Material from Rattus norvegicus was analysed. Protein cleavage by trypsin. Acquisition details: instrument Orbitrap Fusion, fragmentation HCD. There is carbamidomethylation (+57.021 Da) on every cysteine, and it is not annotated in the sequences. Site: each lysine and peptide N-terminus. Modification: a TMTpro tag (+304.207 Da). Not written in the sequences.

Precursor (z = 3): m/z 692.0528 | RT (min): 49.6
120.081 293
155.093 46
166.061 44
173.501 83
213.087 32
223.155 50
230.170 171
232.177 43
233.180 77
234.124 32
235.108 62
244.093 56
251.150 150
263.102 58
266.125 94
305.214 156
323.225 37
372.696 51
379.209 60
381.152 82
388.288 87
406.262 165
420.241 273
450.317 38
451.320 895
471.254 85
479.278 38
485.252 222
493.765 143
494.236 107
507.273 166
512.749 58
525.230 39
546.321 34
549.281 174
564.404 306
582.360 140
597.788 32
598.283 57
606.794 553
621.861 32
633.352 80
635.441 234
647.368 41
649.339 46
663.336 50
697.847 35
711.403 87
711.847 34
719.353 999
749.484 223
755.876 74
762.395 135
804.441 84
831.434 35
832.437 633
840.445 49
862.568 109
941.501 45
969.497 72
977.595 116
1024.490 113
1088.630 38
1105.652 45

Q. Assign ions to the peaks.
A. [(451.320, "y1"), (564.404, "y2"), (635.441, "y3"), (749.484, "y4"), (862.568, "y5"), (977.595, "y6"), (1105.652, "y7"), (621.861, "y8²⁺"), (420.241, "b1"), (507.273, "b2"), (719.353, "b4"), (832.437, "b5"), (969.497, "b6"), (485.252, "b6²⁺"), (549.281, "b7²⁺"), (606.794, "b8²⁺"), (663.336, "b9²⁺"), (755.876, "b11²⁺"), (1088.630, "y7-NH3"), (597.788, "b8-H2O²⁺"), (598.283, "b8-NH3²⁺"), (711.847, "b10-NH3²⁺"), (479.278, "a2"), (804.441, "a5"), (941.501, "a6"), (213.087, "int PD"), (223.155, "int LH-CO"), (244.093, "int QD"), (251.150, "int LH"), (266.125, "int HQ"), (379.209, "int LHQ"), (381.152, "int HQD"), (494.236, "int DLHQ"), (305.214, "intact tag")]

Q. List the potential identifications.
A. DSPDLHQDLNALK, probability 99%

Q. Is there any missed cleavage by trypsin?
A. No, none.

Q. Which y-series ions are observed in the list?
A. y1, y2, y3, y4, y5, y6, y7 and y8.

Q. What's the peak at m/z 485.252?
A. m/z 485.252, ion b6²⁺, the first 6 residues (DSPDLH), charge 2+.